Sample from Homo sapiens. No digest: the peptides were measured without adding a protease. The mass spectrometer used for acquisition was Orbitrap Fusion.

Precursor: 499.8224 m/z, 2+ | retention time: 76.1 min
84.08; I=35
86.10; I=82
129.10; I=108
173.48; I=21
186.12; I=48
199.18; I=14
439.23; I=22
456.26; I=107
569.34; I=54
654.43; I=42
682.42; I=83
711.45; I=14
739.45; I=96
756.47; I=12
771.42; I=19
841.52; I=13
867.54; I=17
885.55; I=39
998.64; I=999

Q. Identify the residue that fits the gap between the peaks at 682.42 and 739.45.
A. It works out to 57.03, which fits glycine (G) (residue mass 57.02).

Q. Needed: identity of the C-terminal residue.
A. That is leucine or isoleucine (L/I).

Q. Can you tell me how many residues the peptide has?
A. Residue count: 9.

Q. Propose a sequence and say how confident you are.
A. RLADLLGKI, 99%

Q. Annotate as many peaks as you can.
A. 998.64 (prec); 456.26 (b4); 739.45 (b7); 682.42 (b6); 86.10 (imm L/I); 569.34 (b5); 654.43 (a6); 84.08 (imm K-17); 439.23 (b4-17); 867.54 (b8); 711.45 (a7)

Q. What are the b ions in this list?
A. b4, b5, b6, b7 and b8.

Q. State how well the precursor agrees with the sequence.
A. Computed m/z 499.8215, giving +1.8 ppm error.

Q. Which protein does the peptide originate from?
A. Cytoplasmic dynein 1 heavy chain 1 (DYNC1H1, Q14204), residues 1603 to 1611.

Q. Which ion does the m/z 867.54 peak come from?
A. The ion observed at m/z 867.54 is b8. It represents the first 8 residues (RLADLLGK), charge 1+.